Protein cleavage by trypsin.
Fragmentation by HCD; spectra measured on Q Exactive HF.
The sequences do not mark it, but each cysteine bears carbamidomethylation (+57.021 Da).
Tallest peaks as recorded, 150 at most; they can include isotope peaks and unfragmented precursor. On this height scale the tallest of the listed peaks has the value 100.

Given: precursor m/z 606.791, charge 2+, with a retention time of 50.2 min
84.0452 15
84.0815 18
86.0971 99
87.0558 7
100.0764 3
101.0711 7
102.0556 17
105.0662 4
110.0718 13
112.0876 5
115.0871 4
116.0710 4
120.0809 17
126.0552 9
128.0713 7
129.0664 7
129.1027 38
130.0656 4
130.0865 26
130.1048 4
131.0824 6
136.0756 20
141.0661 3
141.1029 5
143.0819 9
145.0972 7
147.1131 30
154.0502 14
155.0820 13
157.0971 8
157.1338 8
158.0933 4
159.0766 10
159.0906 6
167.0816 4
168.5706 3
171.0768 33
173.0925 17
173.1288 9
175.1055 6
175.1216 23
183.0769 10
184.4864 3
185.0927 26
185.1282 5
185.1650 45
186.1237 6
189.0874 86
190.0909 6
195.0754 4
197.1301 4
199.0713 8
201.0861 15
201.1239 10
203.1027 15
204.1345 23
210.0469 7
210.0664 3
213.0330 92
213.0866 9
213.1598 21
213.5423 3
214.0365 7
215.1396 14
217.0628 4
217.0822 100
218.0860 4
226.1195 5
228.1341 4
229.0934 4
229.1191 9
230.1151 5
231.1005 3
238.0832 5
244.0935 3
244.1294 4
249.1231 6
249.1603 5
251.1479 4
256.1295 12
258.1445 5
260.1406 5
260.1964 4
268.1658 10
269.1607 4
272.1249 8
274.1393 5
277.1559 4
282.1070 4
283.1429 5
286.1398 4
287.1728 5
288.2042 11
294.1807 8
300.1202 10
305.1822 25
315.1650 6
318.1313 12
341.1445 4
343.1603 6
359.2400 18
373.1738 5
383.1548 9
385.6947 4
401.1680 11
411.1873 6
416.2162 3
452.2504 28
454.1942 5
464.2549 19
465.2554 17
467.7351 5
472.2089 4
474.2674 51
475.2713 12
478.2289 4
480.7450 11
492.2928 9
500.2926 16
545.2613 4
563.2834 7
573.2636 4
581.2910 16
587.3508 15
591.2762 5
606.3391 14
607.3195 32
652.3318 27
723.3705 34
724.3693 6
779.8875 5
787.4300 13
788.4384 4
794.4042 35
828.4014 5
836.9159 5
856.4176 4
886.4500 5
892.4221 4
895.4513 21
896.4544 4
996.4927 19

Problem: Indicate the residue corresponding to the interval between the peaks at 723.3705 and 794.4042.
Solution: Spacing 71.0337 -> alanine (A), residue mass 71.0371.

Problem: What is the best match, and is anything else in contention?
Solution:
1) SETTAAAEFTGK (99%)

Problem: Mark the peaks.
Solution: 147.11 y1, 204.13 y2, 305.18 y3, 452.25 y4, 581.29 y5, 652.33 y6, 723.37 y7, 794.40 y8, 895.45 y9, 996.49 y10, 217.08 b2, 318.13 b3, 129.10 y1-H2O, 130.09 y1-NH3, 186.12 y2-H2O, 287.17 y3-H2O, 199.07 b2-H2O, 300.12 b3-H2O, 401.17 b4-H2O, 472.21 b5-H2O, 189.09 a2, 226.12 internal TAA-H2O, 244.13 internal TAA, 256.13 internal TTA-H2O, 272.12 internal AAE, 274.14 internal TTA, 315.17 internal TAAA, 343.16 internal AAAE, 84.05 imm. E-H2O, 84.08 imm. K-NH3, 102.06 imm. E, 120.08 imm. F, 130.10 y1-H2O+i, 190.09 a2+i, 218.09 b2+i, 724.37 y7+i, 896.45 y9+i

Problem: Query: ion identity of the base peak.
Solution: m/z 217.0822 is assigned as b2, that is, the first 2 residues (SE), charge 1+.

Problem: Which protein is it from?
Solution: Phosphoenolpyruvate carboxykinase [GTP] (pck-1, O44906, Caenorhabditis elegans), residues 490 to 501.

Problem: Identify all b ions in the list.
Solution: b2 and b3.

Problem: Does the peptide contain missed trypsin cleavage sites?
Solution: No.